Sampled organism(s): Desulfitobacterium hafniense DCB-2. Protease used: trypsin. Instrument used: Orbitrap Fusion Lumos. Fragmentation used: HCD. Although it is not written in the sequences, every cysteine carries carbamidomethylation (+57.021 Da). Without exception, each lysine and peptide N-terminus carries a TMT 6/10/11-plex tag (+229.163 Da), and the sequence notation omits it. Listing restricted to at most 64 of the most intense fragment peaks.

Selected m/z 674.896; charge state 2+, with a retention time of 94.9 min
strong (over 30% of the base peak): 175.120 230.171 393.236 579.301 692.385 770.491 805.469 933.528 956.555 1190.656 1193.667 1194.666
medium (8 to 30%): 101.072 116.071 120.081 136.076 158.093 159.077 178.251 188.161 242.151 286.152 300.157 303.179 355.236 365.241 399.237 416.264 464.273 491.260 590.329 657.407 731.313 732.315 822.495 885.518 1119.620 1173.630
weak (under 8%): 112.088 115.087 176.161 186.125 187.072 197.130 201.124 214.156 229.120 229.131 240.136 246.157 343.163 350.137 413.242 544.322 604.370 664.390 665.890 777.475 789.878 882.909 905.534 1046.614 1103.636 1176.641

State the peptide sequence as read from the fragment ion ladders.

Neutral mass 1347.777 Da (precursor m/z 674.896, 2+).

y ladder, read from the C-terminal end, beginning with water plus a proton (19.018):
y1 175.120: +156.102 = R
y2 246.157: +71.037 = A
y3 303.179: +57.022 = G
y4 416.264: +113.085 = L/I
y5 544.322: +128.058 = Q
y6 657.407: +113.085 = L/I
y7 770.491: +113.084 = L/I
y8 885.518: +115.027 = D
y9 956.555: +71.037 = A
Last y -> MH+ (whole peptide): 392.23 = Y with the terminal +229.16

The b ladder begins at 1.007 (a proton) and is read from the N-terminus:
b1 393.236: +392.229 = Y with the terminal +229.16
b2 464.273: +71.037 = A
b3 579.301: +115.028 = D
b4 692.385: +113.084 = L/I
b5 805.469: +113.084 = L/I
b6 933.528: +128.059 = Q
b7 1046.614: +113.086 = L/I
b8 1103.636: +57.022 = G
Difference between MH+ less water and the last b ion: 227.14 = a mass that would fit A + R, or L/I + N, or Q + V

The matched peptide reads YADILQIGAR and has a calculated mass of 1347.771 Da. Caveat: nothing in these steps tells L from I.

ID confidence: confident
Fragment assignments: 101.072 [immonium Q]; 112.088 [immonium R-NH3]; 136.076 [immonium Y]; 158.093 [y1-NH3+]; 159.077 [internal AD-CO]; 175.120 [y1+]; 187.072 [internal AD]; 201.124 [internal DI-CO]; 214.156 [internal LQ-CO]; 229.120 [internal DI]; 229.131 [y2-NH3+]; 230.171 [cleaved tag]; 242.151 [internal LQ]; 246.157 [y2+]; 286.152 [y3-NH3+]; 300.157 [internal ADI]; 303.179 [y3+]; 355.236 [internal ILQ]; 365.241 [a1+]; 393.236 [b1+]; 399.237 [y4-NH3+]; 413.242 [internal ADIL]; 416.264 [y4+]; 464.273 [b2+]; 544.322 [y5+]; 579.301 [b3+]; 657.407 [y6+]; 664.390 [a4+]; 665.890 [precursor-H2O++]; 692.385 [b4+]; 770.491 [y7+]; 777.475 [a5+]; 805.469 [b5+]; 885.518 [y8+]; 905.534 [a6+]; 933.528 [b6+]; 956.555 [y9+]; 1046.614 [b7+]; 1103.636 [b8+]